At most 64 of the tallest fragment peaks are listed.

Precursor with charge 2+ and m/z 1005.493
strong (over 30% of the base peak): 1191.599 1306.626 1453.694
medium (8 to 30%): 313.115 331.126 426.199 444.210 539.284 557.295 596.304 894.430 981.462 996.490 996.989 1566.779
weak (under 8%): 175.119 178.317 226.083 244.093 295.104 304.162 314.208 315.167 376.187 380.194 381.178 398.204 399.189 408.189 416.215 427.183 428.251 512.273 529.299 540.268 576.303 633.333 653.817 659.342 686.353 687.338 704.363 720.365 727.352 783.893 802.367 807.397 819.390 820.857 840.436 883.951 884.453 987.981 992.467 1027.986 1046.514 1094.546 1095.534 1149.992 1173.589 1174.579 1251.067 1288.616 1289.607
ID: ENSLLFDPLSSSSSNKER
How sure: 99%
Other candidates: none found
Monoisotopic mass: 2008.9702 Da
Backbone bonds with an ion: 14 of 17
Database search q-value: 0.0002
Measured neutral mass: 2008.971 Da
Order taken from the database: E1-N2, S14-K16
Matched peaks: y1 (175.12), y2 (304.16), y5 (633.33), y6 (720.37), y7 (807.40), y8 (894.43), y9 (981.46), y10 (1094.55), y11 (1191.60), y11^2 (596.30), y12 (1306.63), y12^2 (653.82), y13 (1453.69), y13^2 (727.35), y14 (1566.78), y14^2 (783.89), y15^2 (840.44), y16^2 (883.95), b2 (244.09), b3 (331.13), b4 (444.21), b5 (557.30), b6 (704.36), b7 (819.39), y11-H2O (1173.59), y11-NH3 (1174.58), y12-H2O (1288.62), y12-NH3 (1289.61), b2-H2O (226.08), b3-H2O (313.12), b4-H2O (426.20), b4-NH3 (427.18), b5-H2O (539.28), b5-NH3 (540.27), b6-H2O (686.35), b6-NH3 (687.34), b7-NH3 (802.37), a4 (416.22), a5 (529.30), precursor-H2O^2 (996.49), precursor-NH3^2 (996.99), SLL internal (314.21), NSL internal (315.17), LFD internal (376.19), NSLL internal (428.25), y16^2 isotope (884.45)

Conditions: Taxon: Homo sapiens. Experimental condition: method: Orbitrap Fusion Lumos, trypsin digest, EThcD. The proteins had been digested by trypsin. The fragments were produced by HCD.